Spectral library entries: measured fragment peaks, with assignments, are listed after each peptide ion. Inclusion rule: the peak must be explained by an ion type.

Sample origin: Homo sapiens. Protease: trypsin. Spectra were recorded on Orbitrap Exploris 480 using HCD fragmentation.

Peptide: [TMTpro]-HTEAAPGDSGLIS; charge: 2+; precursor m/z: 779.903
110.0715 <229> (immonium H)
145.0610 <184> (int SG)
155.0817 <922> (int PG)
199.1808 <362> (int LI-28)
201.1238 <229> (y2-18)
219.1339 <597> (y2)
227.1759 <163> (int LI)
242.0773 <163> (int GDS-18)
258.1450 <271> (int SGL)
260.0881 <460> (int GDS)
270.1087 <4177> (int PGD)
305.2150 <597> (intact tag)
317.1095 <376> (int GDSG)
341.1463 <435> (int APGD)
357.1406 <1119> (int PGDS)
373.1710 <149> (int TEAA)
414.1621 <2553> (int PGDSG)
414.2788 <671> (a1)
442.2737 <2201> (b1)
456.2486 <162> (b6^2)
475.7557 <180> (b7-18^2)
527.2471 <1019> (int PGDSGL)
533.2695 <189> (b8-18^2)
542.2734 <536> (b8^2)
543.3213 <1197> (b2)
576.7838 <451> (b9-18^2)
585.7897 <431> (b9^2)
605.2939 <338> (b10-18^2)
614.3029 <309> (b10^2)
644.3692 <508> (a3)
654.3560 <218> (b3-18)
672.3633 <2456> (b3)
715.4064 <787> (a4)
725.3912 <373> (b4-18)
743.4012 <5244> (b4)
786.4435 <1546> (a5)
796.4276 <747> (b5-18)
814.4379 <9999> (b5)
968.5145 <171> (b7)
1083.5378 <228> (b8)
1209.5844 <154> (b10-18)
1227.5938 <454> (b10)
ID confidence: 99%